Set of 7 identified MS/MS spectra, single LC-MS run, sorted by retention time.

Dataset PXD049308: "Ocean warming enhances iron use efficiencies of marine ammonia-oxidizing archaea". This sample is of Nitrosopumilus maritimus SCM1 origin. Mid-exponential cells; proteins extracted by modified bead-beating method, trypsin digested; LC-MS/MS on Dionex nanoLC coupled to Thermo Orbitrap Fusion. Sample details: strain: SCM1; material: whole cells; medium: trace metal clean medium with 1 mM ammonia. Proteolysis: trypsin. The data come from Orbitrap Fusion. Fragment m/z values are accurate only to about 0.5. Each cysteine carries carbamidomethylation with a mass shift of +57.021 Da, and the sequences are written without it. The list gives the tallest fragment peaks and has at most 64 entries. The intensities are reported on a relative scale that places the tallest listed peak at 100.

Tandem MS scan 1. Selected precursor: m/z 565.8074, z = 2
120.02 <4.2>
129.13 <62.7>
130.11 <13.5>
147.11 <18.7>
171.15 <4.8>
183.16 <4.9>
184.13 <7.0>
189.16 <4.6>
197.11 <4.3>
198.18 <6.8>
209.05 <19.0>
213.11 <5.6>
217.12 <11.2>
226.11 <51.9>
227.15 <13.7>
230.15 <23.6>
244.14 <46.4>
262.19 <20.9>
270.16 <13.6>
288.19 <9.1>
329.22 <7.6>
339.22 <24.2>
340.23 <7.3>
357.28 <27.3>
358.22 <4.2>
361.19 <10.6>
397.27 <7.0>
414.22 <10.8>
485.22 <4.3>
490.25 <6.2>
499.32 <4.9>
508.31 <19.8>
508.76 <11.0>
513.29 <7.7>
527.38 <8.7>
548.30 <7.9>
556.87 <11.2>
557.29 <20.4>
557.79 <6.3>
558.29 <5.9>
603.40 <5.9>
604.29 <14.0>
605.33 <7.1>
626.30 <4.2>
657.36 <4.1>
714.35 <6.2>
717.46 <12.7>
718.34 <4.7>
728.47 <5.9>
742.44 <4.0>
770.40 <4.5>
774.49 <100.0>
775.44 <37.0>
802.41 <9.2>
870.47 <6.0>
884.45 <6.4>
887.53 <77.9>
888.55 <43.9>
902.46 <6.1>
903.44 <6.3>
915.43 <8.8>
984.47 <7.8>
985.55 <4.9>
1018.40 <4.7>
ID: DKLGINEVDK - almost certain, 99%
Calculated monoisotopic mass: 1129.5979 Da | Precursor mass error: +2.1 ppm | Order not shown by the fragments: none
Peak annotations: 129.13: y1-H2O | 147.11: y1 | 226.11: b2-H2O | 244.14: b2 | 262.19: y2 | 329.22: a3 | 339.22: b3-H2O | 357.28: b3 | 358.22: b3 isotope | 361.19: y3 | 397.27: b4-NH3 | 414.22: b4 | 490.25: y4 | 508.31: y9++ | 527.38: b5 | 556.87: precursor-H2O++ | 604.29: y5 | 605.33: y5 isotope | 717.46: y6 | 718.34: y6 isotope | 742.44: a7 | 770.40: b7 | 774.49: y7 | 775.44: y7 isotope | 870.47: y8-NH3 | 887.53: y8 | 888.55: y8 isotope | 984.47: b9 | 985.55: b9 isotope

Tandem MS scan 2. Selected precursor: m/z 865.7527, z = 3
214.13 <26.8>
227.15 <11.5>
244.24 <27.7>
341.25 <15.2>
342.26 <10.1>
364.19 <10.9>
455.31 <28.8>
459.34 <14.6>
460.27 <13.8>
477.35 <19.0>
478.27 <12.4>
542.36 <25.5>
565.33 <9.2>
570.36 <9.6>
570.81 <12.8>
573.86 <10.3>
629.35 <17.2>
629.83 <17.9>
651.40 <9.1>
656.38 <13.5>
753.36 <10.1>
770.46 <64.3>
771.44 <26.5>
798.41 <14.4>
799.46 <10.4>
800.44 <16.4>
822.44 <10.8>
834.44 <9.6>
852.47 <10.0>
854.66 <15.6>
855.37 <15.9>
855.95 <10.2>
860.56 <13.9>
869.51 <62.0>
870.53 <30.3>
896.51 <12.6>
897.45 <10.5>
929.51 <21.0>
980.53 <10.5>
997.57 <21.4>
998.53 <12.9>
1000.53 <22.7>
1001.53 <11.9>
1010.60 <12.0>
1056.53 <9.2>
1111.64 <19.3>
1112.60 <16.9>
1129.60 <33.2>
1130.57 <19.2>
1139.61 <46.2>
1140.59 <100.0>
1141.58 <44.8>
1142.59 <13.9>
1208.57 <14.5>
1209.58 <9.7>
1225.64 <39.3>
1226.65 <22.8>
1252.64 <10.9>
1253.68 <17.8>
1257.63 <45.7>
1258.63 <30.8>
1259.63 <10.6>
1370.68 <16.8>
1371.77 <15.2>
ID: VNVSNHFMAEQINNQVNNSPNPK - almost certain, 99%
Calculated monoisotopic mass: 2594.2296 Da | Precursor mass error: +2.6 ppm | Order not shown by the fragments: V1-N2, V3-H6, F7-M8, P20-N21, P22-K23
Peak annotations: 214.13: b2 | 244.24: y2 | 341.25: y3-NH3 | 455.31: y4 | 542.36: y5 | 565.33: b10++ | 629.35: b11++ | 651.40: b6 | 656.38: y6 | 770.46: y7 | 771.44: y7 isotope | 798.41: b7 or y14++ | 852.47: y8-NH3 | 869.51: y8 | 870.53: y8 isotope | 929.51: b8 | 980.53: y9-NH3 | 997.57: y9 | 998.53: y9 isotope | 1000.53: b9 | 1001.53: b9 isotope | 1111.64: y10 | 1112.60: y10 isotope | 1129.60: b10 | 1130.57: b10 isotope | 1225.64: y11 | 1226.65: y11 isotope | 1257.63: b11 | 1258.63: b11 isotope | 1370.68: b12 | 1371.77: b12 isotope

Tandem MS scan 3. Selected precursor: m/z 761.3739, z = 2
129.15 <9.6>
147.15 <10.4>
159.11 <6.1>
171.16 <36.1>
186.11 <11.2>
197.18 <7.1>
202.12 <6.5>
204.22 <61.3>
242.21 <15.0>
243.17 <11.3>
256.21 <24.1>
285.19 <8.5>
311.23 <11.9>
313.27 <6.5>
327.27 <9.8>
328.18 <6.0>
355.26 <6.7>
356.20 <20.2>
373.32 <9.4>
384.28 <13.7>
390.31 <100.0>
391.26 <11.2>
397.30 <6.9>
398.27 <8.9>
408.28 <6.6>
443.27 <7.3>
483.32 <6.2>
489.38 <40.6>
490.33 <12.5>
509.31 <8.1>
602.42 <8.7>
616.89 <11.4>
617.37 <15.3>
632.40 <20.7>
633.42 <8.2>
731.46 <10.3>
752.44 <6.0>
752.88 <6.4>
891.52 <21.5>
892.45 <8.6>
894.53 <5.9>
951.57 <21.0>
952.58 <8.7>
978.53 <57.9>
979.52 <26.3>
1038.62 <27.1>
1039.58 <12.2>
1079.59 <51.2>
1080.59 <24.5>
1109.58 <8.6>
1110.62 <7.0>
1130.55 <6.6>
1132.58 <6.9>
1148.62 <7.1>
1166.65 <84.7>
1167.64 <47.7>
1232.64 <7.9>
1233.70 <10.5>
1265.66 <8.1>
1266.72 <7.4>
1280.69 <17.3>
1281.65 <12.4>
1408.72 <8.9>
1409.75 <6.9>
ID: LGANSTSECIVWGK - almost certain, 99%
Calculated monoisotopic mass: 1520.7293 Da | Precursor mass error: +2.6 ppm | Order not shown by the fragments: E8-C9
Peak annotations: 129.15: y1-H2O | 147.15: y1 | 159.11: imm W | 171.16: b2 | 186.11: y2-H2O | 204.22: y2 | 242.21: b3 | 356.20: b4 | 390.31: y3 | 391.26: y3 isotope | 443.27: b5 | 489.38: y4 | 490.33: y4 isotope | 602.42: y5 | 752.44: precursor-H2O++ | 891.52: y7 | 892.45: y7 isotope | 978.53: y8 | 979.52: y8 isotope | 1079.59: y9 | 1080.59: y9 isotope | 1132.58: b11 | 1148.62: y10-H2O | 1166.65: y10 | 1167.64: y10 isotope | 1280.69: y11 | 1281.65: y11 isotope | 1408.72: y13 | 1409.75: y13 isotope

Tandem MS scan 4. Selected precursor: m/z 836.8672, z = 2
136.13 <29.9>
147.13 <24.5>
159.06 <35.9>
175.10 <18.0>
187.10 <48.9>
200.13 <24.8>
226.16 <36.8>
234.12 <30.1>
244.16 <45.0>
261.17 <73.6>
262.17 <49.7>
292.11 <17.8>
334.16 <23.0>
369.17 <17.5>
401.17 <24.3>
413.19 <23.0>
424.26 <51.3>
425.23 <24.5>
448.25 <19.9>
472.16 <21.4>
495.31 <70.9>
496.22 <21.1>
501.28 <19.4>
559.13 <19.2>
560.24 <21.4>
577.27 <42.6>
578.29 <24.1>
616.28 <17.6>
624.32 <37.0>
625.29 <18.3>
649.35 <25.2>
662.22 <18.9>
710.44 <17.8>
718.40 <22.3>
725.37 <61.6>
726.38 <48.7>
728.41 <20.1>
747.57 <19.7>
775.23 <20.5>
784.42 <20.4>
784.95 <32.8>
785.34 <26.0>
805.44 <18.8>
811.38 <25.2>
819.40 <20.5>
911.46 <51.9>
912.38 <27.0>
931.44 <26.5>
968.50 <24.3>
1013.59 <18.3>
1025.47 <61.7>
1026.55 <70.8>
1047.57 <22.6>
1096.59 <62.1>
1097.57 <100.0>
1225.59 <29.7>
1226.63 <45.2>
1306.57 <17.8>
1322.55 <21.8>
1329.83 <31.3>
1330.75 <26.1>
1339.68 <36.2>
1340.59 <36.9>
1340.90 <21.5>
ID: DAFNEANWTEAYNK - almost certain, 99%
Calculated monoisotopic mass: 1671.7165 Da | Precursor mass error: +2.0 ppm | Order not shown by the fragments: D1-A2
Peak annotations: 136.13: imm Y | 147.13: y1 | 187.10: b2 | 244.16: y2-NH3 | 261.17: y2 | 334.16: b3 | 424.26: y3 | 448.25: b4 | 495.31: y4 | 496.22: y4 isotope | 560.24: b5-NH3 | 577.27: b5 | 624.32: y5 | 625.29: y5 isotope | 725.37: y6 | 911.46: y7 | 912.38: y7 isotope | 931.44: b8-NH3 | 1025.47: y8 | 1096.59: y9 | 1225.59: y10 | 1339.68: y11 | 1340.59: y11 isotope

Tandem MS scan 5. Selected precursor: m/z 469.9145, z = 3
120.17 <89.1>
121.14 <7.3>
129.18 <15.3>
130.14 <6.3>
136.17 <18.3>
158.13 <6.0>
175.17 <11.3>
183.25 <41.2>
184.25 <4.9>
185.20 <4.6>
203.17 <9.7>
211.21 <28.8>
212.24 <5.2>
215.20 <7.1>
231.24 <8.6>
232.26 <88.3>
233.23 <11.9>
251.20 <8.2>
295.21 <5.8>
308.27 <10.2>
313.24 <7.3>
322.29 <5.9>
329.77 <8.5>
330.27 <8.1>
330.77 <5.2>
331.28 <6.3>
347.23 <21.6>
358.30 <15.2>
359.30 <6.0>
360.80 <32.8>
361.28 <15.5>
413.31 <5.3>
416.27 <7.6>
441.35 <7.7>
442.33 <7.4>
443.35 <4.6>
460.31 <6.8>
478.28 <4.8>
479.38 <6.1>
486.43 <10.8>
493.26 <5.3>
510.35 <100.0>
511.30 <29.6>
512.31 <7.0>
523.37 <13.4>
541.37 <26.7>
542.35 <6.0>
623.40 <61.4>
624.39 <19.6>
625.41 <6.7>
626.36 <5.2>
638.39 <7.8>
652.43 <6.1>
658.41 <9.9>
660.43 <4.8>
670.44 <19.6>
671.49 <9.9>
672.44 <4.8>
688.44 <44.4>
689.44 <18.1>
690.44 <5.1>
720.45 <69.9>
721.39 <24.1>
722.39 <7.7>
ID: DSKPLFPLYDGR - almost certain, 99%
Calculated monoisotopic mass: 1406.7194 Da | Precursor mass error: +1.6 ppm | Order not shown by the fragments: D1-S2, K3-L5
Peak annotations: 120.17: imm F | 136.17: imm Y | 158.13: y1-NH3 | 175.17: y1 | 203.17: b2 | 232.26: y2 | 313.24: b3-H2O | 347.23: y3 | 360.80: y6++ | 493.26: y4-NH3 | 510.35: y4 | 511.30: y4 isotope | 523.37: b5-H2O | 541.37: b5 | 542.35: b5 isotope | 623.40: y5 | 624.39: y5 isotope | 670.44: b6-H2O | 671.49: b6-H2O isotope | 688.44: b6 | 689.44: b6 isotope | 720.45: y6 | 721.39: y6 isotope

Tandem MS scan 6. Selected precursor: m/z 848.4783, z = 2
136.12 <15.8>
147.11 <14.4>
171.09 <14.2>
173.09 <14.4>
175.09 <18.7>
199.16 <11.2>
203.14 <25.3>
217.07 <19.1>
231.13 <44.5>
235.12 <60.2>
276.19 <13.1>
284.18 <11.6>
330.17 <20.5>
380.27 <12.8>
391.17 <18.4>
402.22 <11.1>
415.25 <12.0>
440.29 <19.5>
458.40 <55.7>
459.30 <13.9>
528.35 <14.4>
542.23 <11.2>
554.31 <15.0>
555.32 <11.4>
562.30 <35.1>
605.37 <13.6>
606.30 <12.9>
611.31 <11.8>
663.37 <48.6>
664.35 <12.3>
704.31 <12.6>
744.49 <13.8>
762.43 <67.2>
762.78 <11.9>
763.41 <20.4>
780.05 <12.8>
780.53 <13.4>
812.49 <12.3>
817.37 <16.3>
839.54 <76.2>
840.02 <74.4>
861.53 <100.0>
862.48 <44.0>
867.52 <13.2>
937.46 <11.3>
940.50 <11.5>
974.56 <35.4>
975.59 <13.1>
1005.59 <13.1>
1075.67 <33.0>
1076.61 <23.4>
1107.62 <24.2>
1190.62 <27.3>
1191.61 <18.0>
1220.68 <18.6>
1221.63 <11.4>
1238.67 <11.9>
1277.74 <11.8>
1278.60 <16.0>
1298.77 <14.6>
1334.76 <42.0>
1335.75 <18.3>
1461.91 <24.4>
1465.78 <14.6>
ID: HPYTQGLLQSIPTLK - highly likely, 90%
Calculated monoisotopic mass: 1694.9356 Da | Precursor mass error: +3.8 ppm | Order not shown by the fragments: T4-I11, P12-L14
Peak annotations: 136.12: imm Y | 147.11: y1 | 217.07: b2-H2O | 235.12: b2 | 380.27: b3-H2O | 440.29: y4-H2O | 458.40: y4 | 459.30: y4 isotope | 780.05: y14++ | 839.54: precursor-H2O++ | 1107.62: b10-H2O | 1220.68: b11-H2O | 1221.63: b11-H2O isotope | 1238.67: b11 | 1298.77: y12 | 1461.91: y13

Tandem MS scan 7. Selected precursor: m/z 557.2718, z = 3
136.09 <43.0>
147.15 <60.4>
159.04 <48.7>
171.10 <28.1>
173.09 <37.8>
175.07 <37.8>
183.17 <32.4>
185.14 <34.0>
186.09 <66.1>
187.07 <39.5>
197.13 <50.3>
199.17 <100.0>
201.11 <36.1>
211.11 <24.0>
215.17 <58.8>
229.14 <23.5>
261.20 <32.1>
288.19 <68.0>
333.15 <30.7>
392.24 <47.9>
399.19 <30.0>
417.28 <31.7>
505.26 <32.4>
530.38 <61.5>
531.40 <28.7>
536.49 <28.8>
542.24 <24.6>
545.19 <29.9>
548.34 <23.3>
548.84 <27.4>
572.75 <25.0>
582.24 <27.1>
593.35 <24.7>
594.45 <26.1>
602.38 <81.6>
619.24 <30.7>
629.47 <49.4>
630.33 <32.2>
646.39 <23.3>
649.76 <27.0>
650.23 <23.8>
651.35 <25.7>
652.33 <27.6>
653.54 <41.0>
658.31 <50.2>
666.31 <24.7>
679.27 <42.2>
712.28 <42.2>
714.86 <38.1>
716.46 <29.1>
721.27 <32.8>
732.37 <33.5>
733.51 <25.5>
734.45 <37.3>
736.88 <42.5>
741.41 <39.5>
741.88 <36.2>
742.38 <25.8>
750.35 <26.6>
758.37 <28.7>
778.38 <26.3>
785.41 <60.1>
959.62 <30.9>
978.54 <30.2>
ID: TSDEMKDLVEDFIK - highly likely, 90%
Calculated monoisotopic mass: 1668.7917 Da | Precursor mass error: +1.1 ppm | Order not shown by the fragments: T1-S2, D3-E4, M5-K6, D7-L8, E10-I13
Peak annotations: 147.15: y1 | 171.10: b2-H2O | 619.24: y10++ | 651.35: y5 | 741.41: y12++ | 750.35: y6 | 978.54: y8